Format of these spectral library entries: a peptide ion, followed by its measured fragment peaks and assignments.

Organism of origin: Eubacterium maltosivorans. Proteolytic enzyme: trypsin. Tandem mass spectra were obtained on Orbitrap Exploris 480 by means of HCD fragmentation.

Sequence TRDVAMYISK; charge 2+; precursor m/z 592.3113
- 129.102:0.219 <y1-H2O>
- 130.086:0.231 <y1-NH3>
- 136.075:0.458 <immonium Y>
- 137.578:0.094
- 147.113:0.354 <y1>
- 151.498:0.080
- 216.134:0.120 <y2-H2O>
- 234.145:0.675 <y2>
- 267.653:0.101
- 302.109:0.085
- 309.527:0.089
- 419.201:0.107 <b7²⁺>
- 423.466:0.105
- 543.291:0.119 <b5>
- 674.325:0.644 <b6>
- 809.392:0.218 <a7>
- 837.391:1.000 <b7>
- 922.479:0.393 <a8>
- 923.494:0.110
- 950.464:0.443 <b8>
- 1009.527:0.099
- 1037.501:0.109 <b9>
Assignment confidence: confident, 99%